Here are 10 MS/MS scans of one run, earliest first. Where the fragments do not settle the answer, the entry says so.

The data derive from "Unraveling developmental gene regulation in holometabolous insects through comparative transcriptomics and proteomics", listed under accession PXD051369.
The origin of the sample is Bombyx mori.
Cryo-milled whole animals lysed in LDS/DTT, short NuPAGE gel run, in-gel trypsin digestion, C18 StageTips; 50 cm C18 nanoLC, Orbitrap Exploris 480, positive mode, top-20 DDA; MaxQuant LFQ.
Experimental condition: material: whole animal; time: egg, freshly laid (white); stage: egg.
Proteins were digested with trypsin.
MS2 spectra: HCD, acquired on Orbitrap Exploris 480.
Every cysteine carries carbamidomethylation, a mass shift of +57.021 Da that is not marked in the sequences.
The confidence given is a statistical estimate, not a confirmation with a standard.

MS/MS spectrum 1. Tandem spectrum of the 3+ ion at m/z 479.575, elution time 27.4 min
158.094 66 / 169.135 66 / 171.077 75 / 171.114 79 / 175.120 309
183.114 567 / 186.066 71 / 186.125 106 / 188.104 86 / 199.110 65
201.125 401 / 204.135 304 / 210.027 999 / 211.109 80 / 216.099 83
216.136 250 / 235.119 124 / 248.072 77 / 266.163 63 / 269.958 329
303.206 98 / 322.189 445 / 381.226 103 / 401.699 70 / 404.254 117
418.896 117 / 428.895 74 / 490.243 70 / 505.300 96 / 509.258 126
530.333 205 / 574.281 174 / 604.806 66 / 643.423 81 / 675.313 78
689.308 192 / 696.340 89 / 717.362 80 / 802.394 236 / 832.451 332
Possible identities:
  EVCSKPTETTVGK isolated at M+1	0.90
Measured neutral mass: 1435.703 Da (M+1 peak)
Peak identities:
y2-H2O: 186.125
a2: 201.125
y2: 204.135
b2-H2O: 211.109
y3: 303.206
b7^2: 401.699
y4: 404.254
y5: 505.300
b7: 802.394
y8: 832.451

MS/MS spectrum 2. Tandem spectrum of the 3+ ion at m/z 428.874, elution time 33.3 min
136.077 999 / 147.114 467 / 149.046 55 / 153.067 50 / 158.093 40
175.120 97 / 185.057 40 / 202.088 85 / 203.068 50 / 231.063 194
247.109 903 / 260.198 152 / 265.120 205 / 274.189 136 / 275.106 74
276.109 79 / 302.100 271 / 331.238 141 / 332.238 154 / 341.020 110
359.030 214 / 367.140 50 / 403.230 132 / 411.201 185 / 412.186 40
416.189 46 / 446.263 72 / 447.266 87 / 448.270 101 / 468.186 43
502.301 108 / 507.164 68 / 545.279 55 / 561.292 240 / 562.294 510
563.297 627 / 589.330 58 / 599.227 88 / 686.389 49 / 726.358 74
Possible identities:
  MTHNDPSVEVR	0.90
Measured neutral mass: 1283.600 Da
Peak identities:
y1-NH3: 158.093
y1: 175.120
y2: 274.189
y3: 403.230
y4: 502.301
y5: 589.330
b5: 599.227
y6: 686.389

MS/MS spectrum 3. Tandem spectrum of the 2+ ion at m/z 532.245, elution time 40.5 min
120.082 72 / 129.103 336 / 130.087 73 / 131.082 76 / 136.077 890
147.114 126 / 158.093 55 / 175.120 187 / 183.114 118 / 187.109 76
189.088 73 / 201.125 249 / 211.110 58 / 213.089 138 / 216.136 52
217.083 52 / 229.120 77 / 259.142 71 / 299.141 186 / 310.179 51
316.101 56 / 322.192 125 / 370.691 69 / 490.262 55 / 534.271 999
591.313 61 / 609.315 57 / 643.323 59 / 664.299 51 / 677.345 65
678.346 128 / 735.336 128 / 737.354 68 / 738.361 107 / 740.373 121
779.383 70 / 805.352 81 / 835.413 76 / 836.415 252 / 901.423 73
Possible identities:
  YYEANM(diox)IK	0.35
Measured neutral mass: 1062.475 Da
Peak identities:
y1-H2O: 129.103
y1-NH3: 130.087
immonium Y: 136.077
y1: 147.114
a2: 299.141
y6: 737.354

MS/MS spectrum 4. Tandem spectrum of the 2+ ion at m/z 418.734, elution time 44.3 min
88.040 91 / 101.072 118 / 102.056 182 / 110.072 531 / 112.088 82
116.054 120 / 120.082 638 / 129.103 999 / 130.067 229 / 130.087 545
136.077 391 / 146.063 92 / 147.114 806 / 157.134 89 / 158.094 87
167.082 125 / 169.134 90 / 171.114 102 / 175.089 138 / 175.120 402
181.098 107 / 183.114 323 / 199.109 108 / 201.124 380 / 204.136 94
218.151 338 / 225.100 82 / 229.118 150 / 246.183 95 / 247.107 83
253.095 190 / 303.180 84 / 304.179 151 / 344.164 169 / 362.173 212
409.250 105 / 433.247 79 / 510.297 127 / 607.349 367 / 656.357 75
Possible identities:
  LDPTYVK isolated at M+1	0.99
Measured neutral mass: 835.453 Da (M+1 peak)
Peak identities:
immonium D: 88.040
y1-H2O: 129.103
y1-NH3: 130.087
immonium Y: 136.077
y1: 147.114
a2: 201.124
b2: 229.118
y2: 246.183
y5^2: 304.179
internal PTY-H2O: 344.164
internal PTY: 362.173
y3: 409.250
y4: 510.297
y5: 607.349

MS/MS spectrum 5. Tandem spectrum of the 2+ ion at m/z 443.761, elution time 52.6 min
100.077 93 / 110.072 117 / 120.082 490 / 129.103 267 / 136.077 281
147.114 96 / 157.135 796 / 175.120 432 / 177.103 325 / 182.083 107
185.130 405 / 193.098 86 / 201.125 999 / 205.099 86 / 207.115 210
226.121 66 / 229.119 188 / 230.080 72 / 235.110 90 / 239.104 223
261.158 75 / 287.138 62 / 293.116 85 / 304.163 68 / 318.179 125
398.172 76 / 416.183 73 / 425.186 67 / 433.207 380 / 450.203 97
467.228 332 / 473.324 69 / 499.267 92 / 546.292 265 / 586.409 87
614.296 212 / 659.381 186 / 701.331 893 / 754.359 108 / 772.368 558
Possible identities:
  NDALKLGR	0.50
  NLEGKVAR	0.10
More than one sequence is compatible with the scan.
Measured neutral mass: 885.507 Da
Peak identities (best match):
y1: 175.120
b2: 230.080
y4: 473.324
y5: 586.409

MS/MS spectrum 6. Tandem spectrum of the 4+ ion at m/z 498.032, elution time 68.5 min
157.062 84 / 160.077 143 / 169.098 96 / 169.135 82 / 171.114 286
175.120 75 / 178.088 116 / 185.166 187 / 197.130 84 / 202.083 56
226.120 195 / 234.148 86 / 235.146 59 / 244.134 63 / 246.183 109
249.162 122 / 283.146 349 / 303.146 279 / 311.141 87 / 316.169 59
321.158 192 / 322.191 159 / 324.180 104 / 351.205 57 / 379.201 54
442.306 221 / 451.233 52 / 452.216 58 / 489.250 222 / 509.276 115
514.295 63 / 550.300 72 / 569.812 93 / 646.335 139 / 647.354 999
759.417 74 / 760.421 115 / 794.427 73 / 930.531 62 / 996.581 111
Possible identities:
  FYIVDKPQPVDKDPVVK isolated at M+2	0.45
Measured neutral mass: 1988.099 Da (M+2 peak)
Peak identities:
y2: 246.183
a2: 283.146
b2: 311.141
y4: 442.306
y9: 996.581

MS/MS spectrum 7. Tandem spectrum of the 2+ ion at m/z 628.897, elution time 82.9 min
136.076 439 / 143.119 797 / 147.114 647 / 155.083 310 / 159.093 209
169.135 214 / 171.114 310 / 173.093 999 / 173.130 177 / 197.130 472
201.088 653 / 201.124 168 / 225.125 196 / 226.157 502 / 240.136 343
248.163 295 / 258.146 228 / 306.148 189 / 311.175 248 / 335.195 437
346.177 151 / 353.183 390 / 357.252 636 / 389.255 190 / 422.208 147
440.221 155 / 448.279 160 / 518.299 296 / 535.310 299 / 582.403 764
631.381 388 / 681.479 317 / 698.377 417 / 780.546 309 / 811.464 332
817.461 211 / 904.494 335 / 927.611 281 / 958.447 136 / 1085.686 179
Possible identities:
  GISAFVVPKPIK isolated at M+1	0.99
Measured neutral mass: 1255.779 Da (M+1 peak)
Peak identities:
a2: 143.119
y1: 147.114
b2: 171.114
b3-H2O: 240.136
b3: 258.146
internal SAF: 306.148
b4-H2O: 311.175
y3: 357.252
y5: 582.403
y6: 681.479
y7: 780.546
y8: 927.611
y10: 1085.686

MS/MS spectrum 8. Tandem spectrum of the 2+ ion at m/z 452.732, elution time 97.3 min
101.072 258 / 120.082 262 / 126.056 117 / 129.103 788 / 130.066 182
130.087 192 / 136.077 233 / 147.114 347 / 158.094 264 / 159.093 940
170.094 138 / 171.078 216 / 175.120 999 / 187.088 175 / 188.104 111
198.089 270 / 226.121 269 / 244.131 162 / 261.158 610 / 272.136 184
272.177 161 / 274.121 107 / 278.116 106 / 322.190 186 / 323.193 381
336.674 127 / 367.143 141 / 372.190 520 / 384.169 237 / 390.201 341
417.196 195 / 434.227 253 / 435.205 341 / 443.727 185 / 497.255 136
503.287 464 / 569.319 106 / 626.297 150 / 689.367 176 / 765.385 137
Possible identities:
  QSWIENK	0.99
Measured neutral mass: 903.449 Da
Peak identities:
a1: 101.072
y1-H2O: 129.103
y1-NH3: 130.087
y1: 147.114
immonium W: 159.093
a2: 188.104
b2-H2O: 198.089
y2-NH3: 244.131
y2: 261.158
internal SW: 274.121
y5-NH3^2: 336.674
y3-H2O: 372.190
b3-H2O: 384.169
y3: 390.201
precursor-H2O^2: 443.727
b4-H2O: 497.255
y4: 503.287
b5-H2O: 626.297
y5: 689.367

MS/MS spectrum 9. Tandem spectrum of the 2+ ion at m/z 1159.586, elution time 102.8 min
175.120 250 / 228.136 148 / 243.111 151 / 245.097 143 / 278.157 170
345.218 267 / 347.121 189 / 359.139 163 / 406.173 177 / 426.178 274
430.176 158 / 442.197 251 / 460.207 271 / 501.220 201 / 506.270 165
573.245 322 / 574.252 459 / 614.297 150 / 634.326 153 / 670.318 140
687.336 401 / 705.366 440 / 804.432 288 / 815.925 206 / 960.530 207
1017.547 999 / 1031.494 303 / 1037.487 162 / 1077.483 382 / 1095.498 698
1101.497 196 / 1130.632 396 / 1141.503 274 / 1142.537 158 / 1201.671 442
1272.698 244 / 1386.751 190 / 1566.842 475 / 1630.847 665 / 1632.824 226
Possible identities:
  ISSGDLNPM(ox)NAAIGGVVAQEVMK isolated at M+1	0.90
  ISSGDLNP(ox)MNAAIGGVVAQEVMK isolated at M+1	0.10
Positional isomers that this scan does not fully resolve.
Measured neutral mass: 2317.157 Da (M+1 peak)
Peak identities (best match):
internal LN: 228.136
internal PM(ox): 245.097
y2: 278.157
internal SSGD: 347.121
internal NPM(ox): 359.139
internal PM(ox)NA: 430.176
b5-H2O: 442.197
b5: 460.207
internal PM(ox)NAA: 501.220
y4: 506.270
internal PM(ox)NAAI: 614.297
y5: 634.326
b7: 687.336
y6: 705.366
y7: 804.432
y16^2: 815.925
y9: 960.530
y10: 1017.547
y11: 1130.632
y12: 1201.671
y13: 1272.698
y14: 1386.751
y16-CH4SO: 1566.842
y16: 1630.847

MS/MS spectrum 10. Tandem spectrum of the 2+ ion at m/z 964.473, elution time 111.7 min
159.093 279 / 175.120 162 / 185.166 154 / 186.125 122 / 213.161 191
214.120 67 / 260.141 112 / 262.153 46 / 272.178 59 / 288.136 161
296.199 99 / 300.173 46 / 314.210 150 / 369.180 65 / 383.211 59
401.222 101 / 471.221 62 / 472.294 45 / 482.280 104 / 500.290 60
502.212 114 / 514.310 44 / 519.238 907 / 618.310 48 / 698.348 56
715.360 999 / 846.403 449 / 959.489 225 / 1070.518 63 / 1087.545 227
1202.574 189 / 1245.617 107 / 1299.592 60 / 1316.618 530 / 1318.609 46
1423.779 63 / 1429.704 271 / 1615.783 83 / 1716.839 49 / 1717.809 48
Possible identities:
  VLTW(ox)LN(-nh3)DQLMPVPCSR	0.40
Measured neutral mass: 1926.931 Da
Peak identities:
immonium W: 159.093
y1: 175.120
a2: 185.166
b2: 213.161
y2: 262.153
b3-H2O: 296.199
b3: 314.210
y4-NH3: 502.212
y4: 519.238
y5: 618.310
y6: 715.360
y7: 846.403
y8: 959.489
y9-NH3: 1070.518
y9: 1087.545
y10: 1202.574
y11: 1299.592